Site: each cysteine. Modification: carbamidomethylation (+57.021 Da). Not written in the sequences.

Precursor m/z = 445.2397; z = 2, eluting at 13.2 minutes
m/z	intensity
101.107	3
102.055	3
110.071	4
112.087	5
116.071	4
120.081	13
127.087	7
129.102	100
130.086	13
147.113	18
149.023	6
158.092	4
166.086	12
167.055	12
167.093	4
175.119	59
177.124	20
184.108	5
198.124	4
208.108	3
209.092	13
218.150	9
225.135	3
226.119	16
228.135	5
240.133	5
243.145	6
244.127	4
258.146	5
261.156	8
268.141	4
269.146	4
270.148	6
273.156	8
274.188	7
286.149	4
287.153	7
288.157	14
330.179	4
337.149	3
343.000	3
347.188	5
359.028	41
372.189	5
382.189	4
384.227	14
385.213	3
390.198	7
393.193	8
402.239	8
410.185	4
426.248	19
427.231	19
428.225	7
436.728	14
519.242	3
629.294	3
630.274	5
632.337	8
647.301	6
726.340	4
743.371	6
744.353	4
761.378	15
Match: KENKNEK
Estimated confidence: 60%
Close rivals: KENKENK, 40%
Neutral mass: 888.465 Da
Labelled peaks (first sequence): y1 at 147.113, y3 at 390.198, y5 at 632.337, y6 at 761.378, b2 at 258.146, b3 at 372.189, b6 at 743.371, y1-H2O at 129.102, y1-NH3 at 130.086, y6-NH3 at 744.353, b2-H2O at 240.133, b6-NH3 at 726.340, a1 at 101.107, parent-NH3 2+ at 436.728, imm(E) at 102.055

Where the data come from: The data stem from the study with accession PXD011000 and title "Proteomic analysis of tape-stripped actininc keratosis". The sample was sourced from Homo sapiens. Conditions of this sample: material: skin stratum corneum (tape strip); clinical group: actinic keratosis lesion. Digestion of the proteins employed trypsin. Fragmentation: HCD; instrument: Q Exactive.